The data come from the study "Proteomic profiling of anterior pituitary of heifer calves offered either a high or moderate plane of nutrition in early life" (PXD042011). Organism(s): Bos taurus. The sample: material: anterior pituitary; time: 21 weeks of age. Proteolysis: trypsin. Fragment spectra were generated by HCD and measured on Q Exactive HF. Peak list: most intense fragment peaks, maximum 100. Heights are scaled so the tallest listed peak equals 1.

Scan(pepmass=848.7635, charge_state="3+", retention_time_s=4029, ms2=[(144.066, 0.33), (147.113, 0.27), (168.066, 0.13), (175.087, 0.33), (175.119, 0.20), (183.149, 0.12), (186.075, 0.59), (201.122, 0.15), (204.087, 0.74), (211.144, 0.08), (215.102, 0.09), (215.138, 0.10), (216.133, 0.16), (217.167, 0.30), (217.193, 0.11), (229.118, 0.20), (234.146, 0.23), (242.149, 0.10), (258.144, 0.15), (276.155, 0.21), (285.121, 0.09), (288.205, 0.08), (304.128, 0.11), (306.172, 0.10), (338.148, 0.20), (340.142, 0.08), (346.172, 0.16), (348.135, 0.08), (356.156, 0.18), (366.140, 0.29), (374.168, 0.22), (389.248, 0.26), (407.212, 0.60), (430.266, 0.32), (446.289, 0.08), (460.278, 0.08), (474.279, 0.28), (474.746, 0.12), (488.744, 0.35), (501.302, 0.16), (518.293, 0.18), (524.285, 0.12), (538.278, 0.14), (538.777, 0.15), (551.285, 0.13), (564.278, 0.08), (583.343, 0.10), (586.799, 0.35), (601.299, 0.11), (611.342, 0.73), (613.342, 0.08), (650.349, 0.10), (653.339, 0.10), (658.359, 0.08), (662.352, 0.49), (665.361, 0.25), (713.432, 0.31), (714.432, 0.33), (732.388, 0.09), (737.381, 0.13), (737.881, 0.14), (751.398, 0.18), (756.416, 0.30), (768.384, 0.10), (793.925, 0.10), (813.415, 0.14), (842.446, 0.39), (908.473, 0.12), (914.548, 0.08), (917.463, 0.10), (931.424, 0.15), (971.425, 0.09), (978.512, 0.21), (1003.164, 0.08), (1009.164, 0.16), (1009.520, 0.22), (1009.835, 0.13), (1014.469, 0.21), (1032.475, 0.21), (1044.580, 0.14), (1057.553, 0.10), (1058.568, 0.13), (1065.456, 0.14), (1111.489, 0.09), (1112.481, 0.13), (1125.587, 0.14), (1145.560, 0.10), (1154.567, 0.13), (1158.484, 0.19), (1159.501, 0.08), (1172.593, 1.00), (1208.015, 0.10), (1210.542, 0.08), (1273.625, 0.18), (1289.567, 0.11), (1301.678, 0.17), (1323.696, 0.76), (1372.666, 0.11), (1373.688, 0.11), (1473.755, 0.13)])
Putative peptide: AHMVTLDYTLQVPGTGQSGSPGLSK
Conf.: confident
Modified residues: none
Formula: C110H178N30O37S
Calculated monoisotopic mass: 2543.2690 Da
Bond coverage: 14 of 24
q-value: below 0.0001
Fragment annotation: y13 (1172.593); y9-H2O (842.446); y13++ (586.799); y1 (147.113); y2 (234.146); b9 (1032.475); b9-H2O (1014.469); b11 (1273.625); y5 (501.302); y2-H2O (216.133); int. GLS (258.144); b8 (931.424); y12++ isotope (538.777); y12++ (538.278); y13-H2O (1154.567); b12 (1372.666); b6 (653.339); b10 (1145.560); y5-H2O++ (242.149); b7 (768.384); y10 (917.463); y8 (732.388); b10-H2O++ (564.278); b3 (340.142)
Probably co-isolated: STGGAPTFNITVTMTAK (2+), giving b5 (374.168); y5 (551.285); y6 (650.349); y7 (751.398); y12 (1323.696)